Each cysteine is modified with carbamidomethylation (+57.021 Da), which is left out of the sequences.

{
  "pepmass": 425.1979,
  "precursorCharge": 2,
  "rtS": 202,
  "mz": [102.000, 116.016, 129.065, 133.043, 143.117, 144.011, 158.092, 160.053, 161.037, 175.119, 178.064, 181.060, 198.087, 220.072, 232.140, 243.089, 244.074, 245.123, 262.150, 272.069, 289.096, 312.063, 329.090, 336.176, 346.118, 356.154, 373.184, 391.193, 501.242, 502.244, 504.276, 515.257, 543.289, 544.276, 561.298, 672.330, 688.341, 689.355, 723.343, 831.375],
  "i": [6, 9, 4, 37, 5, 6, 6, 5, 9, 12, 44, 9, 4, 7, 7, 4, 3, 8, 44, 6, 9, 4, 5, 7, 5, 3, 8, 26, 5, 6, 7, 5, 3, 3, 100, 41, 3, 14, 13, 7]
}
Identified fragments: 175.119 -> y1+ +R; 262.150 -> y2+ +S; 391.193 -> y3+ +E; 504.276 -> y4+ +L; 561.298 -> y5+ +G; 689.355 -> y6+ +Q; 289.096 -> b2+ +CQ; 346.118 -> b3+ +G; 158.092 -> y1-NH3+; 245.123 -> y2-NH3+; 373.184 -> y3-H2O+; 543.289 -> y5-H2O+; 544.276 -> y5-NH3+; 672.330 -> y6-NH3+; 336.176 -> y6-H2O++; 272.069 -> b2-NH3+; 329.090 -> b3-NH3+; 133.043 -> a1+
Assignment: CQGLESR
Posterior probability: 99%
Mods: only the fixed ones | Formula: C32H56N12O13S | Explained intensity: 67% | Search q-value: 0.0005 | Residues whose order the peaks leave open: none

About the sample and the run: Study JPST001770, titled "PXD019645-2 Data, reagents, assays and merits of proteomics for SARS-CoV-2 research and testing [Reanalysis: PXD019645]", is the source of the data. The protease used was trypsin. The measurements were made on Orbitrap Fusion Lumos.